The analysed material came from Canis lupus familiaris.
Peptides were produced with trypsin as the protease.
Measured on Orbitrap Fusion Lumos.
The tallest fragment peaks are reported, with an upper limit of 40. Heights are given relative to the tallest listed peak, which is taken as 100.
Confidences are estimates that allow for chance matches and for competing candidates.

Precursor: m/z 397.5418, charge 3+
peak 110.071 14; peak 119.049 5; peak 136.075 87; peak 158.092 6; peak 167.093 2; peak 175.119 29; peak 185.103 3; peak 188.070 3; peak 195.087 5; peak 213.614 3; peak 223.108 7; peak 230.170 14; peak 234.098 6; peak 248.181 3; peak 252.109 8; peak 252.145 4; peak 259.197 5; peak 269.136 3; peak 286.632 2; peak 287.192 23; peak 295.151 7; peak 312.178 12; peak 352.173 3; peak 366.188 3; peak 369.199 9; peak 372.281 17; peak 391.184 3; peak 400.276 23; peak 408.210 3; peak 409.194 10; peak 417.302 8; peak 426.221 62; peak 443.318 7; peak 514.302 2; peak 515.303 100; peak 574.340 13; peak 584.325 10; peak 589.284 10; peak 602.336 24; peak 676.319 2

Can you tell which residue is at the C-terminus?
Arginine, R.

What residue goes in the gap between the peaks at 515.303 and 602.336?
The step is 87.033; serine (S) has residue mass 87.032 and matches it.

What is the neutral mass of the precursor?
1189.604 Da, where the mass equals 3 times (m/z − 1.00728).

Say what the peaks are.
175.119 = y(1) +R, 312.178 = y(2) +H, 369.199 = y(3) +G, 185.103 = y(3)(2+), 426.221 = y(4) +G, 213.614 = y(4)(2+), 589.284 = y(5) +Y, 676.319 = y(6) +S, 287.192 = b(1) +(tmt)-G, 400.276 = b(2) +L, 515.303 = b(3) +D, 602.336 = b(4) +S, 158.092 = y(1)-17, 352.173 = y(3)-17, 408.210 = y(4)-18, 409.194 = y(4)-17, 286.632 = y(5)-17(2+), 584.325 = b(4)-18, 259.197 = a(1), 372.281 = a(2), 574.340 = a(4), 167.093 = int GH-28, 195.087 = int GH, 252.109 = int GGH, 110.071 = immonium H, 136.075 = immonium Y, 230.170 = whole tag

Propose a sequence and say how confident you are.
(tmt)-GLDSYGGHR - 99%

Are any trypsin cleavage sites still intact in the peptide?
No site was missed.

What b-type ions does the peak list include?
b1, b2, b3 and b4.

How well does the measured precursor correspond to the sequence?
With a calculated m/z of 397.5420, the error comes to -0.6 ppm.

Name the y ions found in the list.
y1, y2, y3, y4, y5 and y6.